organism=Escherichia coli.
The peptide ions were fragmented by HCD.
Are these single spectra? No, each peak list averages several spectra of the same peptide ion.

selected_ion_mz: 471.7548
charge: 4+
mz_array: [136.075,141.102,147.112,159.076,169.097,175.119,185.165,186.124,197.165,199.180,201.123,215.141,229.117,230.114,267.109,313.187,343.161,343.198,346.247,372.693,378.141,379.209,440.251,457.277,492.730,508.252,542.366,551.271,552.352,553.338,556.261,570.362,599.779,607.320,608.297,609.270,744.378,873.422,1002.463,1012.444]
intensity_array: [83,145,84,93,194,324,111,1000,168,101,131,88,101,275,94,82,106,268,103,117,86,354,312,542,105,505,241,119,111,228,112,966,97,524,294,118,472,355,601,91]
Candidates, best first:
* KVTQLVNVEEHVEGFR 99%
Modified residues: none
Formula: C83H134N24O26
Calculated monoisotopic mass: 1882.9901 Da
Share of listed intensity explained: 74%
From protein: Transcriptional regulator MntR (mntR, P0A9F1)
Protein's organism: Escherichia coli
Interpreted peaks: 175.119 = y1, 201.123 = VT internal, 229.117 = VE internal, 230.114 = TQ internal, 267.109 = EH internal, 313.187 = VNV internal, 343.161 = NVE internal, 343.198 = TQL internal, 372.693 = y6++, 379.209 = y3, 440.251 = b4-NH3, 457.277 = b4, 492.730 = y8-H2O++, 508.252 = y4, 542.366 = a5, 551.271 = y9++, 552.352 = b5-H2O, 553.338 = b5-NH3, 570.362 = b5, 599.779 = y10-NH3++, 607.320 = y5, 608.297 = y10++, 744.378 = y6, 873.422 = y7, 1002.463 = y8